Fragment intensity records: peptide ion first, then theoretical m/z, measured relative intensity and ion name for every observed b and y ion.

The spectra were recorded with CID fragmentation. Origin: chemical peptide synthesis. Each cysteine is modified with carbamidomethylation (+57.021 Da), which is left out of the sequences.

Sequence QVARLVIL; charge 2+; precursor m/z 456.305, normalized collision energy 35
132.1019 50 y1
228.1343 60 b2
245.1860 579 y2
334.2161 170 b6(2+)
344.2544 20 y3
390.7581 999 b7(2+)
568.3566 30 b5
613.4396 30 y5
667.4250 480 b6
684.4767 230 y6
780.5090 180 b7

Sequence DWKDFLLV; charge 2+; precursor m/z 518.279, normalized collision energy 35
231.1703 140 y2
302.1135 110 b2
344.2544 30 y3
403.1976 30 b6(2+)
430.2085 40 b3
459.7396 999 b7(2+)
491.3228 20 y4
545.2354 10 b4
606.3497 40 y5
692.3038 40 b5
734.4447 290 y6
805.3879 400 b6
918.4720 539 b7
920.5240 10 y7

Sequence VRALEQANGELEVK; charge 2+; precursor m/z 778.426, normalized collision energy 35
327.2139 669 b3
394.7111 10 y7(2+)
430.2296 20 y8(2+)
440.2980 350 b4
470.2540 20 b9(2+)
488.3079 10 y4
494.2589 10 y9(2+)
558.7802 939 y10(2+)
569.3406 10 b5
591.3173 20 b11(2+)
615.3223 340 y11(2+)
617.3505 10 y5
650.8408 20 y12(2+)
655.8386 130 b12(2+)
674.3719 20 y6
697.3992 30 b6
728.8914 60 y13(2+)
859.4520 10 y8
882.4792 10 b8
987.5106 10 y9
1068.5432 20 b10
1116.5531 999 y10
1229.6372 460 y11
1409.7383 100 b13

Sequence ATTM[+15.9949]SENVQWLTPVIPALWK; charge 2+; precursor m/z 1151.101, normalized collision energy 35
333.1921 10 y2
446.2762 20 y3
517.3133 10 y4
614.3661 619 y5
726.4241 10 y12(2+)
727.4501 130 y6
751.2927 20 b7
826.5186 20 y7
832.9798 70 y14(2+)
850.3611 120 b8
923.5713 999 y8
978.4197 80 b9
1024.6190 589 y9
1065.0586 20 y18(2+)
1115.5825 20 y19(2+)
1137.7030 230 y10
1164.4990 40 b10
1277.5830 220 b11
1323.7823 220 y11
1378.6307 350 b12
1451.8409 160 y12
1550.9093 30 y13
1574.7520 70 b14
1664.9523 30 y14
1687.8359 290 b15
1855.9259 20 b17
1881.0269 10 y16
1969.0099 30 b18

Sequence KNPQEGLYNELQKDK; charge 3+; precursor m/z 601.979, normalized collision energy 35
234.6319 10 b4(2+)
243.1452 70 b2
259.6503 10 y4(2+)
262.1397 330 y2
299.1532 20 b5(2+)
316.1923 130 y5(2+)
340.1979 30 b3
380.7136 20 y6(2+)
384.2060 20 b7(2+)
390.2347 40 y3
437.7351 90 y7(2+)
465.7376 250 b8(2+)
468.2565 150 b4
518.2933 70 y4
519.2667 50 y8(2+)
522.7591 110 b9(2+)
575.8088 180 y9(2+)
587.2804 669 b10(2+)
631.3774 60 y5
643.8224 20 b11(2+)
654.3206 300 b6
668.8408 20 y11(2+)
707.8517 40 b12(2+)
760.4199 30 y6
767.4046 60 b7
771.8992 839 b13(2+)
781.3965 190 y13(2+)
829.4127 999 b14(2+)
838.4179 519 y14(2+)
874.4629 500 y7
930.4680 370 b8
1044.5109 210 b9
1173.5535 80 b10
1414.6962 10 b12

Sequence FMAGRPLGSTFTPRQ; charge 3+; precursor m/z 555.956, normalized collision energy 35
251.1426 90 y4(2+)
279.1162 70 b2
350.1533 20 b3
400.2303 40 y3
501.2780 50 y4
509.7606 50 b10(2+)
583.2948 40 b11(2+)
633.8186 20 b12(2+)
648.3464 40 y5
658.8571 100 y12(2+)
660.3286 20 b6
694.3757 999 y13(2+)
760.3956 90 b14(2+)